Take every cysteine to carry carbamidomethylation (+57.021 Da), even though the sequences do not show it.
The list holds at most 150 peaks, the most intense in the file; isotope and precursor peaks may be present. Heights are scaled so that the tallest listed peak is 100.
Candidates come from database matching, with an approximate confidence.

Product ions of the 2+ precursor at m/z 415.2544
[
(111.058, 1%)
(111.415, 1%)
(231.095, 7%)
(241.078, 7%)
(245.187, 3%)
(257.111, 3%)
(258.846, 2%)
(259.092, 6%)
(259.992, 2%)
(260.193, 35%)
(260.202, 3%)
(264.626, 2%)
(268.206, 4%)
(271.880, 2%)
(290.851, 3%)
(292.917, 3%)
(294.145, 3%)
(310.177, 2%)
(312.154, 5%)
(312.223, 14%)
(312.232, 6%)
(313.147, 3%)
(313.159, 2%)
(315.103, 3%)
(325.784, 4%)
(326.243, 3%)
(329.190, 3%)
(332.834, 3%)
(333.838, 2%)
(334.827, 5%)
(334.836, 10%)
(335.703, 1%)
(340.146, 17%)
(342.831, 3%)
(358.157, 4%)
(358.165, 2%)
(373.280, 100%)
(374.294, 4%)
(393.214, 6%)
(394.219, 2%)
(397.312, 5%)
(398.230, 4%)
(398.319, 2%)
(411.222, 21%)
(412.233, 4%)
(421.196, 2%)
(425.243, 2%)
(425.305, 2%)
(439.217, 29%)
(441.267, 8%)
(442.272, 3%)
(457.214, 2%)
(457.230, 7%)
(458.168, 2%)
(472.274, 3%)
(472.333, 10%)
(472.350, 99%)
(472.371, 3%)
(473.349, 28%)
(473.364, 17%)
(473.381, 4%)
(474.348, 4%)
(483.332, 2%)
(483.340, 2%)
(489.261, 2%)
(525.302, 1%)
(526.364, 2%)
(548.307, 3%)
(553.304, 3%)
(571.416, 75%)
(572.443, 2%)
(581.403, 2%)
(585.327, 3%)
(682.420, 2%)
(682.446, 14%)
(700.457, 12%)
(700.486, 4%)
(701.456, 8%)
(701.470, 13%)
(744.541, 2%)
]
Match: EEVVLLK [probable]
Modified residues: none
Error: -1.7 ppm
Intensity explained: 66%
Cleavages seen: 5 of 6
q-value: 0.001
From protein: Elongation factor Ts (tsf, Q9A704)
Residues: 248-254
Taxon: Caulobacter vibrioides
Neutral mass: 828.494 Da
Identified fragments:
260.193	y2
373.280	y3
472.350	y4
571.416	y5
700.457	y6
259.092	b2
358.165	b3
457.230	b4
682.446	y6-H2O
241.078	b2-H2O
340.146	b3-H2O
439.217	b4-H2O
231.095	a2
326.243	internal VLL
441.267	internal EVVL
442.272	internal EVVL+i
473.349	y4+i
474.348	y4+2i
701.456	y6+i

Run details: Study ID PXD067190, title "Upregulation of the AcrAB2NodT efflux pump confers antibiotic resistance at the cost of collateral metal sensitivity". The analysed material came from Caulobacter vibrioides. Sample conditions: material: whole cells (total protein fraction). The peptides result from digestion with trypsin. The mass spectrometer used for acquisition was timsTOF Pro.